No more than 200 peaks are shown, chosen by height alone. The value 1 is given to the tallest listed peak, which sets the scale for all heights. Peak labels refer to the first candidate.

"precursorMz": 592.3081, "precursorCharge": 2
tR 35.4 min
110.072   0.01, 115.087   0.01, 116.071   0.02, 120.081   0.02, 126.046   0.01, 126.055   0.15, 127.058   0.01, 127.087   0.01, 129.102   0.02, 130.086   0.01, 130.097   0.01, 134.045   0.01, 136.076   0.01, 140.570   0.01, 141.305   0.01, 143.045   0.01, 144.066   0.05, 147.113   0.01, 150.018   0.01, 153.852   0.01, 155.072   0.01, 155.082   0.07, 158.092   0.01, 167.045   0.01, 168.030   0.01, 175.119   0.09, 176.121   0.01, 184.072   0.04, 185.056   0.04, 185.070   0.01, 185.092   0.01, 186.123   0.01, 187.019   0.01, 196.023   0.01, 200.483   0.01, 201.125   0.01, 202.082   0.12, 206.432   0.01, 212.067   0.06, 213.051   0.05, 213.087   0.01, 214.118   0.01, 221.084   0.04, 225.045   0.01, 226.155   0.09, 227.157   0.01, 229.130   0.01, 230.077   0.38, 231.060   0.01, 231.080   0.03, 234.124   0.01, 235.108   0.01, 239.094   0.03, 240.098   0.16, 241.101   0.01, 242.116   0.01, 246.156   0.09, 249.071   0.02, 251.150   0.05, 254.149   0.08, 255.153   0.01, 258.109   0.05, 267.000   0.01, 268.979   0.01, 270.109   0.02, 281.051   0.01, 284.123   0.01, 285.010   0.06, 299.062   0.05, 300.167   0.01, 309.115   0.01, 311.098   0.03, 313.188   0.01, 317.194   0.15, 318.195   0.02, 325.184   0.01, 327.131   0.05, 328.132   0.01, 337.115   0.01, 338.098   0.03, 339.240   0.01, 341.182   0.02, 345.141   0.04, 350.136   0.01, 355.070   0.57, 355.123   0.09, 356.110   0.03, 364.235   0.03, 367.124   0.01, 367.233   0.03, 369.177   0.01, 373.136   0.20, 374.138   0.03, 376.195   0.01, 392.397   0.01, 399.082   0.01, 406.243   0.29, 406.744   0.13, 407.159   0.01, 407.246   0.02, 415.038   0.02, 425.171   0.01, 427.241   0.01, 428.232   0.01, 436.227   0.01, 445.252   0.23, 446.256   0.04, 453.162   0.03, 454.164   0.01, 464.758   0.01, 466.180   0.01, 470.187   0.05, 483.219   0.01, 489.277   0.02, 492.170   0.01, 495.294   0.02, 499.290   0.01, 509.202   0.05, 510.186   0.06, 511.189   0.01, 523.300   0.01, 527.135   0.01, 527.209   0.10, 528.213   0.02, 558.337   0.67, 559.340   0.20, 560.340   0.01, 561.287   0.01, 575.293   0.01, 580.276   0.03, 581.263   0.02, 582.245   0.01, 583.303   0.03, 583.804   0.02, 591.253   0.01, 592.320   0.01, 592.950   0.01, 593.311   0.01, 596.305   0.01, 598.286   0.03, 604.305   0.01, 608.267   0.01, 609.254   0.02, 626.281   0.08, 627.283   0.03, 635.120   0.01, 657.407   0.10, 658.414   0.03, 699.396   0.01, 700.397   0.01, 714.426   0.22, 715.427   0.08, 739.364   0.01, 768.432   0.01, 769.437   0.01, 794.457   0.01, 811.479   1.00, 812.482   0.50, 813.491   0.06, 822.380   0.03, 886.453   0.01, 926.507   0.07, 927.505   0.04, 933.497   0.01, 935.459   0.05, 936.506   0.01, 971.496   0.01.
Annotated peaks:
| m/z | ion |
|---|---|
| 175.119 | y1 |
| 246.156 | y2 |
| 317.194 | y3 |
| 445.252 | y4 |
| 558.337 | y5 |
| 657.407 | y6 |
| 714.426 | y7 |
| 811.479 | y8 |
| 406.243 | y8^2+ |
| 926.507 | y9 |
| 144.066 | b1 |
| 258.109 | b2 |
| 373.136 | b3 |
| 470.187 | b4 |
| 527.209 | b5 |
| 626.281 | b6 |
| 739.364 | b7 |
| 158.092 | y1-NH3 |
| 229.130 | y2-NH3 |
| 300.167 | y3-NH3 |
| 427.241 | y4-H2O |
| 794.457 | y8-NH3 |
| 240.098 | b2-H2O |
| 355.123 | b3-H2O |
| 356.110 | b3-NH3 |
| 453.162 | b4-NH3 |
| 509.202 | b5-H2O |
| 510.186 | b5-NH3 |
| 608.267 | b6-H2O |
| 609.254 | b6-NH3 |
| 116.071 | a1 |
| 345.141 | a3 |
| 598.286 | a6 |
| 583.303 | p-H2O^2+ |
| 127.087 | int PG-CO |
| 155.082 | int PG |
| 185.092 | int DP-CO |
| 202.082 | int ND-CO |
| 213.087 | int DP |
| 230.077 | int ND |
| 254.149 | int PGV |
| 270.109 | int DPG |
| 313.188 | int LQA |
| 327.131 | int NDP |
| 367.233 | int PGVL |
| 369.177 | int DPGV |
| 495.294 | int PGVLQ |
| 176.121 | y1 isotope |
| 231.080 | int ND isotope |
| 241.101 | b2-H2O isotope |
| 255.153 | int PGV isotope |
| 318.195 | y3 isotope |
| 328.132 | int NDP isotope |
| 374.138 | b3 isotope |
| 406.744 | y8^2+ isotope |
| 407.246 | y8^2+ 2nd isotope |
| 446.256 | y4 isotope |
| 454.164 | b4-NH3 isotope |
| 511.189 | b5-NH3 isotope |
| 528.213 | b5 isotope |
| 559.340 | y5 isotope |
| 560.340 | y5 2nd isotope |
| 583.804 | p-H2O^2+ isotope |
| 627.283 | b6 isotope |
| 658.414 | y6 isotope |
| 715.427 | y7 isotope |
| 812.482 | y8 isotope |
| 813.491 | y8 2nd isotope |
| 927.505 | y9 isotope |
Top candidate: [+42.0106]-TNDPGVLQAAR
Certainty: confident
Molecular formula: C49H82N16O18; Cleavages seen: 10 of 10; Measured neutral mass: 1182.602 Da; Residues whose order the peaks leave open: none

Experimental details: Sampled organism(s): Homo sapiens. Peptides were produced with trypsin as the protease. Note that fragmentation was by HCD.